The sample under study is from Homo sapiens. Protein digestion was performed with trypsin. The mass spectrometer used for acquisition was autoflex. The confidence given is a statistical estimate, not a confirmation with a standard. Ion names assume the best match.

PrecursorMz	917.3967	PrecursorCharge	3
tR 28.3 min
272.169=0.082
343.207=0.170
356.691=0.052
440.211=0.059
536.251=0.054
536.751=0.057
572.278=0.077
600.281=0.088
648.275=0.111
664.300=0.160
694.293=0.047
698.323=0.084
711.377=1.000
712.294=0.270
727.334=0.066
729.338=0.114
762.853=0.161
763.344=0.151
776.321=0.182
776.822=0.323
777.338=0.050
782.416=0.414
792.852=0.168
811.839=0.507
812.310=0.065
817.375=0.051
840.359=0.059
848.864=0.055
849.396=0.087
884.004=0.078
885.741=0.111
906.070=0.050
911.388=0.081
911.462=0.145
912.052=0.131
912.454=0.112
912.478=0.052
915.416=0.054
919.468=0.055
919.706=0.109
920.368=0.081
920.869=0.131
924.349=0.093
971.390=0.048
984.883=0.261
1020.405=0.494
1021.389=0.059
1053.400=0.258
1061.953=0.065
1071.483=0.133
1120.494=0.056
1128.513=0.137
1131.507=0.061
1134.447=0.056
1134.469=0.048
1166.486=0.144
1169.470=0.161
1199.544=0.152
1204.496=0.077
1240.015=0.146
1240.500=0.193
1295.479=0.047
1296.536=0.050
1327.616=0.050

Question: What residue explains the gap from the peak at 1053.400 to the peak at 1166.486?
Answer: A gap of 113.086 fits leucine or isoleucine (L/I), residue mass 113.084.

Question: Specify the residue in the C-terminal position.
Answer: R, that is, arginine.

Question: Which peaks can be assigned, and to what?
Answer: 272.17: y(2) | 343.21: y(3) | 711.38: y(7) | 782.42: y(8) | 911.46: y(9) | 1071.48: y(10) | 536.25: y(10)(2+) | 1128.51: y(11) | 1199.54: y(12) | 600.28: y(12)(2+) | 1327.62: y(13) | 664.30: y(13)(2+) | 792.85: y(15)(2+) | 849.40: y(16)(2+) | 572.28: b(6) | 924.35: b(10) | 1053.40: b(11) | 1166.49: b(12) | 712.29: b(14)(2+) | 776.32: b(15)(2+) | 811.84: b(16)(2+) | 840.36: b(17)(2+) | 920.37: b(18)(2+) | 984.88: b(19)(2+) | 1020.41: b(20)(2+) | 1204.50: b(24)(2+) | 1240.02: b(25)(2+) | 698.32: b(8)-98 | 727.33: b(15)-98(2+) | 762.85: b(16)-98(2+) | 911.39: precursor-18(3+) | 440.21: internal PEAAA | 536.75: y(10)(2+) iso1 | 776.82: b(15)(2+) iso1 | 920.87: b(18)(2+) iso1

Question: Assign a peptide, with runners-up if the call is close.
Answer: RGEAASGS[Phospho]GAELQEQAGC[Carbamidomethyl]EAPEAAAPR, 0.90; or RGEAAS[Phospho]GSGAELQEQAGC[Carbamidomethyl]EAPEAAAPR, 0.10
The fragments leave the site open.

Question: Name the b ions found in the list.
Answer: b6, b10, b11, b12, b14, b15, b16, b17, b18, b19, b20, b24 and b25.

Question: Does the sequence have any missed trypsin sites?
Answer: 1, located after R1.

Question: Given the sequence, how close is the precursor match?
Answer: Taking 917.3994 as the calculated m/z, the error equals -2.9 ppm.

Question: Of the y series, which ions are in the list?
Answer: y2, y3, y7, y8, y9, y10, y11, y12, y13, y15 and y16.